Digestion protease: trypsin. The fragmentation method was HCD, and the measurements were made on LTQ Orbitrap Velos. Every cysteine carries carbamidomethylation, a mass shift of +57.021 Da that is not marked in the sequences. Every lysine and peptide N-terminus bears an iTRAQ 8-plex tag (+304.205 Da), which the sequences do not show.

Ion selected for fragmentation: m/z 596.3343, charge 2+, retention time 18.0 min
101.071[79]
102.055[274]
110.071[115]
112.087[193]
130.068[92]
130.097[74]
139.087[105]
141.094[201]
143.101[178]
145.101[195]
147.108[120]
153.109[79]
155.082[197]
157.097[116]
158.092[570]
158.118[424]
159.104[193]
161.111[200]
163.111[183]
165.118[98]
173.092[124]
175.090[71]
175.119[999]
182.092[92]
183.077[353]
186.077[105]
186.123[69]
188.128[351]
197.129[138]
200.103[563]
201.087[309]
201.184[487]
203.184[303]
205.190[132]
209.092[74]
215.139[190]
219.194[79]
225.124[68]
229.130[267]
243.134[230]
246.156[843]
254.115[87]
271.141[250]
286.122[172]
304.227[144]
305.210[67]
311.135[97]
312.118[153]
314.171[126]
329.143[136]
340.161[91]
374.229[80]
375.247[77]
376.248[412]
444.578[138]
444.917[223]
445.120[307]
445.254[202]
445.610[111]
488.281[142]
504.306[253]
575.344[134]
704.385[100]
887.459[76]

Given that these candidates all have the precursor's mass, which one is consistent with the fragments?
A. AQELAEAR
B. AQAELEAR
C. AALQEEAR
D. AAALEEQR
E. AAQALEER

The answer is B, AQAELEAR. Per candidate, the matched b and y ions number 4 for A, 7 for B, 3 for C, 2 for D and 3 for E.

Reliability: firm, 99%
Interpreted peaks: imm(Q) at 101.071, imm(E) at 102.055, imm(R-NH3) at 112.087, y(1)-NH3 at 158.092, y(1) at 175.119, y(2)-NH3 at 229.130, y(2) at 246.156, cleaved tag at 305.210, internal QAE-H2O at 311.135, internal AEL at 314.171, internal QAE at 329.143, b(1) at 376.248, y(4) at 488.281, b(2) at 504.306, b(3) at 575.344, b(4) at 704.385